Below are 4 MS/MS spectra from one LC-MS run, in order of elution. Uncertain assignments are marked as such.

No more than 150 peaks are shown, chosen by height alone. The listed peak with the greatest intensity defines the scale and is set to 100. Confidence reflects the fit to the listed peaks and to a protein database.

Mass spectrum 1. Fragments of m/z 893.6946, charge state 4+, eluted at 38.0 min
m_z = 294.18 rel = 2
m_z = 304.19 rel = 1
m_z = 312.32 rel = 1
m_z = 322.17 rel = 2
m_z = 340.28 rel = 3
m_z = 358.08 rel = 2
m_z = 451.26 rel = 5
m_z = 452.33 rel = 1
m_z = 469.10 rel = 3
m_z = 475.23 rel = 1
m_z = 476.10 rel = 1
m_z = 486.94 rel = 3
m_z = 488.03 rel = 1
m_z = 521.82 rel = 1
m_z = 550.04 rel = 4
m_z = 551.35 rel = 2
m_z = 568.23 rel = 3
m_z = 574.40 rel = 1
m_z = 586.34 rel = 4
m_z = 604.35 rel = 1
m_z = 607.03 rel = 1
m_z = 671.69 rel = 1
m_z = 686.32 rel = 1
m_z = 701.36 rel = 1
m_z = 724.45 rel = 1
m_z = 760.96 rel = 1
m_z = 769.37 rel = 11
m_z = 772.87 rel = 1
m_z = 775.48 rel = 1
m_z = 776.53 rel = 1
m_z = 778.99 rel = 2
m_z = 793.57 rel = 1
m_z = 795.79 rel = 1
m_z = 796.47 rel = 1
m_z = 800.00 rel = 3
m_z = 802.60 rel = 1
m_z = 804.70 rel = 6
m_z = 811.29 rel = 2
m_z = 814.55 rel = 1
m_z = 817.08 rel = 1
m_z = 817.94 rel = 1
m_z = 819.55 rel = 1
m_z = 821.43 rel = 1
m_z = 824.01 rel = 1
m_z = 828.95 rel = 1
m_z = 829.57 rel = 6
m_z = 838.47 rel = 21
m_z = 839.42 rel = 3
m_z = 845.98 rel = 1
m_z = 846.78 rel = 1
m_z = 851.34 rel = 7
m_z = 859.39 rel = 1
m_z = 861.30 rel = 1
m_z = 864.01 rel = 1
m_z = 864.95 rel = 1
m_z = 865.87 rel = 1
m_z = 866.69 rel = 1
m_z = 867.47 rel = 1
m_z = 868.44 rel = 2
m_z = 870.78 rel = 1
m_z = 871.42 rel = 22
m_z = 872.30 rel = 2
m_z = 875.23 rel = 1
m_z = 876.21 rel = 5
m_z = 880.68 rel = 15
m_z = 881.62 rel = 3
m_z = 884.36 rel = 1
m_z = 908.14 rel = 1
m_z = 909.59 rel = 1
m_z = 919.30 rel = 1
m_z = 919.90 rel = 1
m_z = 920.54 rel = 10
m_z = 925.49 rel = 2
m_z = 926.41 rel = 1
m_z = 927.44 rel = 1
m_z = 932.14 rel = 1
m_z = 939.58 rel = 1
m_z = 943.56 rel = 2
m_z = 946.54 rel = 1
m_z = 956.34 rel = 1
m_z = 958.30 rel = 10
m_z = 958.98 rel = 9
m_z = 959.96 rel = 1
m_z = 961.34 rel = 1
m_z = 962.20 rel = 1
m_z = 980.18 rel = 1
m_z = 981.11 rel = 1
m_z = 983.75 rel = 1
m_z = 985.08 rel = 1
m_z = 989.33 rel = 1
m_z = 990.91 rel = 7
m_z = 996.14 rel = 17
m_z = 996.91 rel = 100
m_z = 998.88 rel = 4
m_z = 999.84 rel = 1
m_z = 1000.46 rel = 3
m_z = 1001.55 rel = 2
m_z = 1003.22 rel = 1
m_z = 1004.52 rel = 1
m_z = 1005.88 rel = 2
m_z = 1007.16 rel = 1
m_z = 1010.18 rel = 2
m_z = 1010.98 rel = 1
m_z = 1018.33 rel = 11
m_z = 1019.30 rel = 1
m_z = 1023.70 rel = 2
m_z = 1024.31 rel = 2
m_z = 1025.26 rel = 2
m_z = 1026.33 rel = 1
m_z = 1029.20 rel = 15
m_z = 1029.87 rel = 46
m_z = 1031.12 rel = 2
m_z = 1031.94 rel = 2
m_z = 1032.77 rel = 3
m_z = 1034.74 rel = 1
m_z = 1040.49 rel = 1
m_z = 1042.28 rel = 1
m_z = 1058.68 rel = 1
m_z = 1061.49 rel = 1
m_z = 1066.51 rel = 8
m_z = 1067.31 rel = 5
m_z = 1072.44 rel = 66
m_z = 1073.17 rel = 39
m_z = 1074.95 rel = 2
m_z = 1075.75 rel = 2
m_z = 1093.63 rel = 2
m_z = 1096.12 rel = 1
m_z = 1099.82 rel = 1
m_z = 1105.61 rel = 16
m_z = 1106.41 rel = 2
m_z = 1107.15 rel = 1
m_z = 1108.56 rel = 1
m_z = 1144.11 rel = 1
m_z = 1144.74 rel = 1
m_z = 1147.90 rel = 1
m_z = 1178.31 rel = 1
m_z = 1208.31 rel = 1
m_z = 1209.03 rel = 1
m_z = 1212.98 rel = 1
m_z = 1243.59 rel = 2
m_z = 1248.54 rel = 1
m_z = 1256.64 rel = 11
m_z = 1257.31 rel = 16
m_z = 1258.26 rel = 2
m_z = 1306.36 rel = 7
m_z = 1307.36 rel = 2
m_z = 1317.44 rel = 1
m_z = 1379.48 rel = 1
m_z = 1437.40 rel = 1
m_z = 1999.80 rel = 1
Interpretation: unidentified

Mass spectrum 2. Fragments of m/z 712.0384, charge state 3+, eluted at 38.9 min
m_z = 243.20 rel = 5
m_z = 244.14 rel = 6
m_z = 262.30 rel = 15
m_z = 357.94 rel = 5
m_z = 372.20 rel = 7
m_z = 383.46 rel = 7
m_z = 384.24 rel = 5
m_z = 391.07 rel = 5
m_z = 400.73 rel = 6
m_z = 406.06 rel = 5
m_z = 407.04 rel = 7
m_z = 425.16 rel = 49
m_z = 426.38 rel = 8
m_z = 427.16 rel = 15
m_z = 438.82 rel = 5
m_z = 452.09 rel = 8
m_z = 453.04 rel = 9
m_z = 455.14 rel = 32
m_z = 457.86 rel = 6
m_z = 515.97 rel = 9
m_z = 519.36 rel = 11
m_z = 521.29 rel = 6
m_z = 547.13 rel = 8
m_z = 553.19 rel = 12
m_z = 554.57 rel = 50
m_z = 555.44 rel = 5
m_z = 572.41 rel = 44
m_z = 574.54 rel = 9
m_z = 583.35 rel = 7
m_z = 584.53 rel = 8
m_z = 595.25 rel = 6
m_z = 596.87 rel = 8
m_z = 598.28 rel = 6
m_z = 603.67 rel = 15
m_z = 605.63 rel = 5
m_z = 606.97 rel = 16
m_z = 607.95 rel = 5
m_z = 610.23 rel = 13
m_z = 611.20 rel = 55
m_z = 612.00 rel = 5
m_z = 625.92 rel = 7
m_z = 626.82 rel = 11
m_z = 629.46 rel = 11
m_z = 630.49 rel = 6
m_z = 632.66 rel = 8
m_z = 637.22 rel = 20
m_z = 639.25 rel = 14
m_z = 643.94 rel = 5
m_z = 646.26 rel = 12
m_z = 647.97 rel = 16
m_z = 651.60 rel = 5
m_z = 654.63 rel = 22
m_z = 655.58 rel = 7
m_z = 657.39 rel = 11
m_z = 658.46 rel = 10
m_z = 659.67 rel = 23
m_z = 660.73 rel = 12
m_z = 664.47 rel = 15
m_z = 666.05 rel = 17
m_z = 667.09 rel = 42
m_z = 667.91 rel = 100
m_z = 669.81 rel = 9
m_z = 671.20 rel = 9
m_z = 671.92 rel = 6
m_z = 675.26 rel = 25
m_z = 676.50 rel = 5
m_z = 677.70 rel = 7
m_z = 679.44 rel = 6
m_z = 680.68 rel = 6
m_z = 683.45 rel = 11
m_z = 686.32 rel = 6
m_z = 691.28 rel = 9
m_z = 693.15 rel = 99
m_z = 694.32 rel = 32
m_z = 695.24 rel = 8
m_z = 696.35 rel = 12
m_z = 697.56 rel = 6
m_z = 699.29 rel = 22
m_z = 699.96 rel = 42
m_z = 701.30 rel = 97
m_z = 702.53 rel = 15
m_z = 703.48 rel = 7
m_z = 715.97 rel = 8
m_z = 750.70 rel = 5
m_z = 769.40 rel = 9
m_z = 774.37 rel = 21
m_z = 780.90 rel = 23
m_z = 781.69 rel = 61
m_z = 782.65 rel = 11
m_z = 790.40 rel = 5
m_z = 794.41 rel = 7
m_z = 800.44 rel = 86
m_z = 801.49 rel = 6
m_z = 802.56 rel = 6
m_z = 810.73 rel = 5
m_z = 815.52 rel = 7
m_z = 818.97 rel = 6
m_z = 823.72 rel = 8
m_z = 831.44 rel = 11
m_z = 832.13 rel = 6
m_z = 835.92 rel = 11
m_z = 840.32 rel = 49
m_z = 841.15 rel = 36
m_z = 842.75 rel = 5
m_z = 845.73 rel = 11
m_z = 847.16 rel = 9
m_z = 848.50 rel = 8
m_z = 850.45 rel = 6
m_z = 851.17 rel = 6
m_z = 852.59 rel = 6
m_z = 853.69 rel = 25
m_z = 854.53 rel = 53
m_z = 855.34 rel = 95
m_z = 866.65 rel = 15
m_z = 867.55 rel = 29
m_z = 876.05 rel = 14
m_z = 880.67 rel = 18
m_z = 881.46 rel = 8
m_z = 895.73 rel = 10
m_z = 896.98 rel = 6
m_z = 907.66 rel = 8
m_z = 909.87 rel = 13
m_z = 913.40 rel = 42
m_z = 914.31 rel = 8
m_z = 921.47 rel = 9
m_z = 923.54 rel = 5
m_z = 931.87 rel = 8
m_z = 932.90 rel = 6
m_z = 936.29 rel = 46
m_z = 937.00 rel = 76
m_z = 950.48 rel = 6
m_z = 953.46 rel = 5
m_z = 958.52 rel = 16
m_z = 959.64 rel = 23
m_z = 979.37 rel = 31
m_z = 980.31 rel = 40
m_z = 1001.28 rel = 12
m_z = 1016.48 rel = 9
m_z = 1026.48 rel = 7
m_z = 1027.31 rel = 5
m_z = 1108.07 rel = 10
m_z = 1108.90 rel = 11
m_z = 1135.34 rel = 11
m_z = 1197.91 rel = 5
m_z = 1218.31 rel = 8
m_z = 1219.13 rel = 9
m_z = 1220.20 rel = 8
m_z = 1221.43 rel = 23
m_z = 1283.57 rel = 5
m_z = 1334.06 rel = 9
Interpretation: no confident match

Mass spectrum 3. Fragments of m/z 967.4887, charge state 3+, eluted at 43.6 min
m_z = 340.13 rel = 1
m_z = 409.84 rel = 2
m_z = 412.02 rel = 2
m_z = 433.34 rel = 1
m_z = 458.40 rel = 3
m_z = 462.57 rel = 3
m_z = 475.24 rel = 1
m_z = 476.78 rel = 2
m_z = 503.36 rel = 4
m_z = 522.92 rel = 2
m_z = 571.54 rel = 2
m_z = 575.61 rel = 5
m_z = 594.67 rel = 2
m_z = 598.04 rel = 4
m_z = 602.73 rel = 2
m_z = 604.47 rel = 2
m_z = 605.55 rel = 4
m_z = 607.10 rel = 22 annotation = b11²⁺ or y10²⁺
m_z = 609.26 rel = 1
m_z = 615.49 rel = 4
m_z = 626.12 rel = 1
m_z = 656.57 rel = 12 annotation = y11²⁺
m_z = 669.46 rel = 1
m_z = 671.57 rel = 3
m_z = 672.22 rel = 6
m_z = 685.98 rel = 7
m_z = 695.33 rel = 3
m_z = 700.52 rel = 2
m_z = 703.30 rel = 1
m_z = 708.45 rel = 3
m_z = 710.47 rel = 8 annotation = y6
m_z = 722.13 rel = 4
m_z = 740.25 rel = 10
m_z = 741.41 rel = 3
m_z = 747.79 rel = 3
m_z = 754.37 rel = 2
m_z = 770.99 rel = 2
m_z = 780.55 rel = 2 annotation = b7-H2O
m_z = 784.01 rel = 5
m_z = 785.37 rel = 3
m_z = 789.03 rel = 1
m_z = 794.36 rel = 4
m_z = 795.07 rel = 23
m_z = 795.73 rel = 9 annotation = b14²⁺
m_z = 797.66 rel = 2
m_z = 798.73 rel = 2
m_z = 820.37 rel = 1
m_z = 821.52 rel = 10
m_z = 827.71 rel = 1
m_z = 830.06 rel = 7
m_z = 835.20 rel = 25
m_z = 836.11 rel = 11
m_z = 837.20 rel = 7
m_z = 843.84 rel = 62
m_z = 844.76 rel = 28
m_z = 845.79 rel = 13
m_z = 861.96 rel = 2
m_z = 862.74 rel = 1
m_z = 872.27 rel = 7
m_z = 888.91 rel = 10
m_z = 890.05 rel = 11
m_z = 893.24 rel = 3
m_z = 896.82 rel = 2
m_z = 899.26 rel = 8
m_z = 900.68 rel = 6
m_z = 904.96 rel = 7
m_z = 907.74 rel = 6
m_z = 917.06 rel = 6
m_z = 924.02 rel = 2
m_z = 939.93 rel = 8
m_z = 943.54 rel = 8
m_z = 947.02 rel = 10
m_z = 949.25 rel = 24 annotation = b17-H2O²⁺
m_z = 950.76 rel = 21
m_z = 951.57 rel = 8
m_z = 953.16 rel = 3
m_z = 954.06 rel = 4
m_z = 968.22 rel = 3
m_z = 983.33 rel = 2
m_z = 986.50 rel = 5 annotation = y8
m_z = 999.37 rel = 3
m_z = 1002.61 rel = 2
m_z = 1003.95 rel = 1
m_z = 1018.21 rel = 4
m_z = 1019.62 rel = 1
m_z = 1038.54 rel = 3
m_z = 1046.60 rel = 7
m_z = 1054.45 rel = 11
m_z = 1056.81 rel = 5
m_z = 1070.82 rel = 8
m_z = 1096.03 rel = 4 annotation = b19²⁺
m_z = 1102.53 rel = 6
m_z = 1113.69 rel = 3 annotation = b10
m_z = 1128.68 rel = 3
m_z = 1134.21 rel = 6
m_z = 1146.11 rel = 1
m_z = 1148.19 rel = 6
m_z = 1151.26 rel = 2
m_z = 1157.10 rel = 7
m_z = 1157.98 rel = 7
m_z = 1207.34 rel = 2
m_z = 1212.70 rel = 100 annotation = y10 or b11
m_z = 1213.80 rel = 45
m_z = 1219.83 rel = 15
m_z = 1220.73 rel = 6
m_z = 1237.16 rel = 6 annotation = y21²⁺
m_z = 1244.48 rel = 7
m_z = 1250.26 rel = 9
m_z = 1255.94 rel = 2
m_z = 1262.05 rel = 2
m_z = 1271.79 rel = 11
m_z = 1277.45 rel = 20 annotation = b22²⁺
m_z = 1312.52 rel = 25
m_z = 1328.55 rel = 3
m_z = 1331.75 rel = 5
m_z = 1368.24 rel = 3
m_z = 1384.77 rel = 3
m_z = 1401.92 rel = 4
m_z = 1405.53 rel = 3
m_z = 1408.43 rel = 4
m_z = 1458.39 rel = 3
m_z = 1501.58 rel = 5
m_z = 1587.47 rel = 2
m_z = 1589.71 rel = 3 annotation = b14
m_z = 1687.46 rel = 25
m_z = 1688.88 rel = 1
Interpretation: NLSIIKESVEVN(+0.98)N(+0.98)FVPEYLTFDAEK
Confidence in the match: doubtful, 30%

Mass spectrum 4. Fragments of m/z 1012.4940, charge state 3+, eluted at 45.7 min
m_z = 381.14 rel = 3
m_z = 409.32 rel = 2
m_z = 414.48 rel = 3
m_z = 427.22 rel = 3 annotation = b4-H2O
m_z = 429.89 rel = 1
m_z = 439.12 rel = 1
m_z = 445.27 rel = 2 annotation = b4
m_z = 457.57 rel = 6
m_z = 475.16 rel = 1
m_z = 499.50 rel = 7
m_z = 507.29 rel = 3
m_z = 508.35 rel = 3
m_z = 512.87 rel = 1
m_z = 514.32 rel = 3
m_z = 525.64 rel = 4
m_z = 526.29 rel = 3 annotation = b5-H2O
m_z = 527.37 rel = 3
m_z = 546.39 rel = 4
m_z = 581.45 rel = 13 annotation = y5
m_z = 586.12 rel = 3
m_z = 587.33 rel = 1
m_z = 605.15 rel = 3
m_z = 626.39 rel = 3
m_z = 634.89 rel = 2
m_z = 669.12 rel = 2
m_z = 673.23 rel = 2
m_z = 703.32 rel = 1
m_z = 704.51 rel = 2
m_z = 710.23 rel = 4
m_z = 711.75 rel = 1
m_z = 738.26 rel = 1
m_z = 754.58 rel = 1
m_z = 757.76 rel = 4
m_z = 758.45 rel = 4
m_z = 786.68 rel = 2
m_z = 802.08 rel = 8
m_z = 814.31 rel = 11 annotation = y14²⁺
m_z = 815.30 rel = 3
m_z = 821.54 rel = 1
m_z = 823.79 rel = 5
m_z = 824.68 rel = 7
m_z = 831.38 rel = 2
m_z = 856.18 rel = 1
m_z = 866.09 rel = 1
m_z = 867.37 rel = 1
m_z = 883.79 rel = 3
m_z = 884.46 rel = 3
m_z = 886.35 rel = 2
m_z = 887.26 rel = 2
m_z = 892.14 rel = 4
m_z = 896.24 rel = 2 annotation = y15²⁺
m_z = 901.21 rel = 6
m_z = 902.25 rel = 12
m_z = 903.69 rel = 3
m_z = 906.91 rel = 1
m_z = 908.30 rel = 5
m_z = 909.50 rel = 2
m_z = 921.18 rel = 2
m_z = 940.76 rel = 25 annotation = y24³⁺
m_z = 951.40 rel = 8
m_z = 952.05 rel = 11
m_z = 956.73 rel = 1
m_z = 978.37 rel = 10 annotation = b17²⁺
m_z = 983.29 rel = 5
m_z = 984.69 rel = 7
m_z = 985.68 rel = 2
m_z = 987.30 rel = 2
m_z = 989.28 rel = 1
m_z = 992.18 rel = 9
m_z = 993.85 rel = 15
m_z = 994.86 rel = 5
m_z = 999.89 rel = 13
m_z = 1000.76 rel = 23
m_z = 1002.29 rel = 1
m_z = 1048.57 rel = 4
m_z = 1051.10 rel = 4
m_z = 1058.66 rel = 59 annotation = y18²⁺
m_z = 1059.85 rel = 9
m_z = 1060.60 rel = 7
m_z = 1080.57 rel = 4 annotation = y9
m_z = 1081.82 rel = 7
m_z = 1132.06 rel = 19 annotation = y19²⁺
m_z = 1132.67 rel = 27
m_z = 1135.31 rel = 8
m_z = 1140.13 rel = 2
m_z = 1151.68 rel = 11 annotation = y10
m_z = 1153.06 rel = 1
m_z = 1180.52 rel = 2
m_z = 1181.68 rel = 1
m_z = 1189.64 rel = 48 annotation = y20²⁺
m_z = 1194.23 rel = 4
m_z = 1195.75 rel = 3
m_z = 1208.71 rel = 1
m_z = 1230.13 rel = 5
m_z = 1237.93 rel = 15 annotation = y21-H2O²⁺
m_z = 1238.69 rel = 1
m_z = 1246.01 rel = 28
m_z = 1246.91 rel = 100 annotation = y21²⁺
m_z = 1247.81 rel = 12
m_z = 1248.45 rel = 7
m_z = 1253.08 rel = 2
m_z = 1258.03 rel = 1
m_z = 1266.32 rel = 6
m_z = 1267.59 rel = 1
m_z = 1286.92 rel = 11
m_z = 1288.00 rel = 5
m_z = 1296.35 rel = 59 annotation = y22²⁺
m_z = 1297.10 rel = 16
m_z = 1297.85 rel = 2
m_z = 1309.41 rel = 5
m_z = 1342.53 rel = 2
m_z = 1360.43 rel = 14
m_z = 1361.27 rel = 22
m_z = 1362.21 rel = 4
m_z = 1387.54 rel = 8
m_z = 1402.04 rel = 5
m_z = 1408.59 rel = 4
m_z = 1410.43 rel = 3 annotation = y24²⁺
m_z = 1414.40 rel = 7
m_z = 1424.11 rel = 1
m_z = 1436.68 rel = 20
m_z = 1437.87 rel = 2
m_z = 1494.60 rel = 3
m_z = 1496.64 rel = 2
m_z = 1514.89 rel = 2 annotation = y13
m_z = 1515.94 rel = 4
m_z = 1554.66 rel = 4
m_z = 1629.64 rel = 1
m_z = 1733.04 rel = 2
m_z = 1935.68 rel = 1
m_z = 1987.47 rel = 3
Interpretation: ESVEVNN(+0.98)FVPEYLTFDAEKLEGTFTR
Confidence in the match: leaning, 70%
Could also be: ESVEVNNFVPEYLTFDAEKLEGTFTR selected as M+1 (doubtful, 10%); ESVEVN(+0.98)NFVPEYLTFDAEKLEGTFTR (doubtful, 5%)

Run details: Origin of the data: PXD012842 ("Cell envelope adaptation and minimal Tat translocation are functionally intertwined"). The sample derives from Bacillus subtilis subsp. subtilis. The study asks whether the minimal Tat translocase TatAyCy of Bacillus subtilis recruits additional cellular proteins. TatAyCy was purified by affinity chromatography and gel filtration, and co-purified proteins in a gel band were identified by mass spectrometry. Peptides were produced with trypsin as the protease. MS/MS on LTQ Orbitrap, fragmentation by CID. Fragment tolerance: 0.5 m/z.